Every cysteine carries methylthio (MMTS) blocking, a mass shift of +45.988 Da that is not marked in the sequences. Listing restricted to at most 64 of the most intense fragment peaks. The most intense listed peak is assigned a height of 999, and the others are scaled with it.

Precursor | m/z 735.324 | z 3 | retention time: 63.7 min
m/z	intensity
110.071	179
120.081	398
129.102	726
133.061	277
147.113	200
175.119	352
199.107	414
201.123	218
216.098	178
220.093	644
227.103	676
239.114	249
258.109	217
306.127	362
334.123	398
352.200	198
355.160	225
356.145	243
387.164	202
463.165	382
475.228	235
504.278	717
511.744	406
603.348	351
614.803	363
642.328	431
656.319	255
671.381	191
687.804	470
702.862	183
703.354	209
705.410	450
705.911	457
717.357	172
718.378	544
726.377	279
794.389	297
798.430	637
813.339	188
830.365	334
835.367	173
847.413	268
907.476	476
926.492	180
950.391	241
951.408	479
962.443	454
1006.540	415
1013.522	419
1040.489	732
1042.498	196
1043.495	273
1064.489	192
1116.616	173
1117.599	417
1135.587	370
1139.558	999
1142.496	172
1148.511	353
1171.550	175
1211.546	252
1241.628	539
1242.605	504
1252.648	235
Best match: VFNNPEEPEGEDEDVSLER (prob. 0.99)
Calculated mass: 2202.9553 Da
Explained intensity: 22%
Bond coverage: 9 of 18
Precursor neutral mass: 2202.950 Da
Ion assignments:
120.081 → immonium F
175.119 → y1
356.145 → int(PEE)
475.228 → b4
504.278 → y4
603.348 → y5
687.804 → y12²⁺
718.378 → y6
813.339 → b7-NH3
830.365 → b7
847.413 → y7
962.443 → y8
1148.511 → y10

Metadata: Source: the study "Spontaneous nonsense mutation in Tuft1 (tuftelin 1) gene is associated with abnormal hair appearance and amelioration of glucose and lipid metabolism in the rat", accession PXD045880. Organism(s): Rattus norvegicus. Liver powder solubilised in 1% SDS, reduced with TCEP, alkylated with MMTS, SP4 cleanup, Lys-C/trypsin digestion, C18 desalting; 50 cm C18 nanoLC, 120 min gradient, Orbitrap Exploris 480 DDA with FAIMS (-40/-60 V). Sample details: strain: BXH6 recombinant inbred; material: liver; genotype: wild type. The sample was digested using trypsin. The spectra come from Orbitrap Exploris 480, and fragmentation was by HCD.